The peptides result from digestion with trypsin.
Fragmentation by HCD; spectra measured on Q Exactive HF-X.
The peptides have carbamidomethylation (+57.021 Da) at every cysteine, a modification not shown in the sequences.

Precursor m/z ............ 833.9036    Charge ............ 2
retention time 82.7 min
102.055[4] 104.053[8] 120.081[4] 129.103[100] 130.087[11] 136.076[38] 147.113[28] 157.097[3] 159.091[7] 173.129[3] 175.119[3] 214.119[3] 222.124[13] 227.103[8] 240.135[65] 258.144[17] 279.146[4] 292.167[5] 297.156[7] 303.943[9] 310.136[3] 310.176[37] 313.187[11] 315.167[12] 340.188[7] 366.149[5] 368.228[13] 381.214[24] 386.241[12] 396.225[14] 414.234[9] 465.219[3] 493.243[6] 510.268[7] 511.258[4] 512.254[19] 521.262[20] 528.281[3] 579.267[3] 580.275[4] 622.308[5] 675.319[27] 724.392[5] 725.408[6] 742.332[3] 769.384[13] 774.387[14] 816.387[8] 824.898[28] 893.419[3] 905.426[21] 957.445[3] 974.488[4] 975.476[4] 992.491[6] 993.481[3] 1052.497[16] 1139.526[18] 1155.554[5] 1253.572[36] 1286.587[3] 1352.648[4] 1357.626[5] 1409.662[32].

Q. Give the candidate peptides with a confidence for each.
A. {"EKGVNSFMVYMAYK": "almost certain, 99%"}

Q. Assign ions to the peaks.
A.
y1-H2O	129.10
b2-H2O	240.14
imm Y	136.08
y2	310.18
y10	1253.57
y12	1409.66
y1	147.11
prec-H2O²⁺	824.90
y5	675.32
y3	381.21
y7	905.43
y4	512.25
y9	1139.53
b2	258.14
y8	1052.50
y6	774.39
b4-H2O	396.23
y13²⁺	769.38
b3	315.17
a4	386.24
y1-NH3	130.09
b4	414.23
imm M	104.05
b3-H2O	297.16
b5-H2O	510.27
b9	992.49
y2-H2O	292.17
b10	1155.55
internal-SFM	366.15
b12	1357.63
imm F	120.08
a1	102.06
b5-NH3	511.26
y11	1352.65
b9-H2O	974.49
b8	893.42
internal-SFMV	465.22
b11	1286.59
b5	528.28
internal-GV	157.10
internal-VN	214.12

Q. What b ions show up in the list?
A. b2, b3, b4, b5, b8, b9, b10, b11 and b12.